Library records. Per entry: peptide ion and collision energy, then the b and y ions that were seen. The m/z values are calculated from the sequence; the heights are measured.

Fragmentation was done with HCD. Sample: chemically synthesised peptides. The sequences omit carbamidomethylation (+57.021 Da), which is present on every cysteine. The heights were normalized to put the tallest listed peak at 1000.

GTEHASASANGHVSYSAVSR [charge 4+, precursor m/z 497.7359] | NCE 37
159.076 = 246 = b2
175.119 = 483 = y1
262.151 = 755 = y2
361.219 = 1000 = y3
425.178 = 201 = b4
432.257 = 793 = y4
496.215 = 352 = b5
503.259 = 100 = y9^2
519.289 = 440 = y5
560.742 = 398 = b12^2
583.247 = 174 = b6
588.791 = 123 = y11^2
610.276 = 103 = b13^2
653.792 = 193 = b14^2
654.284 = 260 = b7
682.352 = 220 = y6
769.384 = 846 = y7
868.452 = 571 = y8
983.418 = 182 = b11

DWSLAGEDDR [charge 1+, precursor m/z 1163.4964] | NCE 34
175.119 = 734 = y1
290.146 = 1000 = y2
302.114 = 106 = b2
389.146 = 139 = b3
405.173 = 169 = y3
502.230 = 28 = b4
573.267 = 48 = b5
591.237 = 77 = y5
662.274 = 86 = y6
775.358 = 46 = y7
862.390 = 52 = y8
1048.469 = 950 = y9

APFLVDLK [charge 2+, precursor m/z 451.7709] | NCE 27
147.113 = 53 = y1
169.097 = 176 = b2
260.197 = 174 = y2
316.166 = 69 = b3
367.726 = 46 = y6^2
375.224 = 68 = y3
416.252 = 1000 = y7^2
429.250 = 34 = b4
474.292 = 171 = y4
528.318 = 12 = b5
587.376 = 242 = y5
643.345 = 47 = b6
734.445 = 506 = y6
756.429 = 5 = b7
831.497 = 80 = y7

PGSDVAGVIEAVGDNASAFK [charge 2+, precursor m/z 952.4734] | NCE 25
147.113 = 145 = y1
155.081 = 54 = b2
242.114 = 107 = b3
294.181 = 239 = y2
357.140 = 795 = b4
365.218 = 138 = y3
452.250 = 167 = y4
456.209 = 663 = b5
523.287 = 53 = y5
527.246 = 592 = b6
584.267 = 274 = b7
637.330 = 287 = y6
683.336 = 1000 = b8
752.357 = 122 = y7
774.407 = 43 = y16^2
796.420 = 559 = b9
809.379 = 799 = y8
908.447 = 393 = y9
925.463 = 352 = b10
979.484 = 452 = y10
996.500 = 233 = b11
1095.568 = 356 = b12
1108.527 = 640 = y11
1152.589 = 43 = b13
1221.611 = 992 = y12
1267.616 = 101 = b14
1320.679 = 174 = y13
1377.701 = 670 = y14
1448.738 = 504 = y15
1547.806 = 92 = y16
1610.766 = 50 = b18

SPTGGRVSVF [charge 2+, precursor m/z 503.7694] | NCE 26
166.086 = 552 = y1
185.092 = 415 = b2
265.155 = 108 = y2
286.140 = 113 = b3
328.180 = 17 = b7^2
343.161 = 38 = b4
352.187 = 13 = y3
371.696 = 105 = b8^2
411.727 = 185 = y8^2
421.230 = 328 = b9^2
451.255 = 71 = y4
460.253 = 984 = y9^2
556.284 = 33 = b6
607.356 = 15 = y5
655.352 = 63 = b7
664.378 = 133 = y6
721.399 = 697 = y7
742.384 = 192 = b8
822.447 = 1000 = y8
841.453 = 400 = b9

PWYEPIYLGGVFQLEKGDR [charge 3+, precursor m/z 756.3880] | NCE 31
159.092 = 95 = imm. W
175.119 = 115 = y1
238.135 = 18 = y4^2
284.139 = 766 = b2
347.167 = 104 = y3
359.198 = 17 = y6^2
423.227 = 14 = y7^2
447.203 = 202 = b3
475.262 = 110 = y4
496.762 = 89 = y8^2
546.296 = 18 = y9^2
574.807 = 40 = y10^2
576.245 = 253 = b4
603.317 = 148 = y11^2
604.305 = 131 = y5
659.859 = 113 = y12^2
673.298 = 30 = b5
717.389 = 134 = y6
741.391 = 217 = y13^2
786.382 = 102 = b6
797.933 = 46 = y14^2
845.448 = 134 = y7
846.459 = 1000 = y15^2
910.981 = 135 = y16^2
949.445 = 106 = b7
992.512 = 685 = y17^2
992.516 = 685 = y8
1062.530 = 22 = b8
1085.552 = 73 = y18^2
1091.584 = 43 = y9
1148.606 = 124 = y10
1176.572 = 54 = b10
1205.627 = 462 = y11
1275.641 = 20 = b11
1318.711 = 199 = y12
1481.775 = 128 = y13

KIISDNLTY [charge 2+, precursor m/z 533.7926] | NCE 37
182.081 = 1000 = y1
242.186 = 66 = b2
283.129 = 451 = y2
336.190 = 11 = b6^2
355.270 = 196 = b3
442.302 = 41 = b4
443.256 = 16 = b8^2
557.329 = 203 = b5
671.372 = 591 = b6
784.456 = 272 = b7
885.504 = 51 = b8